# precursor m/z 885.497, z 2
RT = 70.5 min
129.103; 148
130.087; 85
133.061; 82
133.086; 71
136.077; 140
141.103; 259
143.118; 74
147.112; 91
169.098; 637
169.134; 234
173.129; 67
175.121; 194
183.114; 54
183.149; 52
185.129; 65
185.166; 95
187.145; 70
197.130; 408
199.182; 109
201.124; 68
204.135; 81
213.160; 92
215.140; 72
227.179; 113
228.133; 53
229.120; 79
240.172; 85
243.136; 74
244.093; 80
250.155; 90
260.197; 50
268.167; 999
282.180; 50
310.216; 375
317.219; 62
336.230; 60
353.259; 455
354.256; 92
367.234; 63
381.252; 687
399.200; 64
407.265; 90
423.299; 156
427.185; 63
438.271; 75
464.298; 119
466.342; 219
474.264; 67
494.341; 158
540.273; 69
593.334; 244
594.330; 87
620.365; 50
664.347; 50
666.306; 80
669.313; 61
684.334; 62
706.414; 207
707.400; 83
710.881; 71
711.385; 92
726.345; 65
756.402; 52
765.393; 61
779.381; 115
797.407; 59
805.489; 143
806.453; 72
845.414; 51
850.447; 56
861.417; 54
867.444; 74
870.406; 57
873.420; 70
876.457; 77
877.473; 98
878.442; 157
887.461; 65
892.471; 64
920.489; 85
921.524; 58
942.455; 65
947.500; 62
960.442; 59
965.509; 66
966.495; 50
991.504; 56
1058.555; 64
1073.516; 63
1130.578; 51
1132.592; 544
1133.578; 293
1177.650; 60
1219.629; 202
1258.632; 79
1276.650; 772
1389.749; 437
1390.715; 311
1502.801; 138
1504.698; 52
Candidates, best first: {"APVILGSPDDVLE[Carbamidomethyl]FLK": "90%"}
PTMs: carbamidomethylation on E13 | Monoisotopic mass: 1768.9611 Da | Share of listed intensity explained: 63% | Cleavages seen: 12 of 15 | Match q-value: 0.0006 | Taxon: Homo sapiens | Neutral mass: 1768.979 Da | Order not fixed by the main ion series: A1-P2, P8-D10
Fragment ions: y1-H2O at 129.103 | y1-NH3 at 130.087 | a2 at 141.103 | y1 at 147.112 | b2 at 169.098 | int. PV-CO at 169.134 | int. VI-CO at 185.166 | int. PV at 197.130 | int. IL-CO at 199.182 | int. VI at 213.160 | int. IL at 227.179 | a3 at 240.172 | b3-H2O at 250.155 | y2 at 260.197 | b3 at 268.167 | int. PVI at 310.216 | a4 at 353.259 | b4 at 381.252 | y3 at 407.265 | int. PVIL at 423.299 | int. PDDV at 427.185 | a5 at 466.342 | b5 at 494.341 | int. PDDVL at 540.273 | y4 at 593.334 | y5 at 706.414 | y6 at 805.489 | b10-H2O at 947.500 | b10 at 965.509 | y9 at 1132.592 | b12 at 1177.650 | y10 at 1219.629 | y11-H2O at 1258.632 | y11 at 1276.650 | y12 at 1389.749 | y13 at 1502.801

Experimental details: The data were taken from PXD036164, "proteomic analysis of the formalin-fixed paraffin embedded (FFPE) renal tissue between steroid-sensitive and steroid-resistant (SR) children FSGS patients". The sample was obtained from Homo sapiens. Conditions of this sample: material: kidney biopsy, formalin-fixed paraffin-embedded; clinical group: focal segmental glomerulosclerosis (children). The sample was digested using trypsin. Instrument: Q Exactive HF, HCD.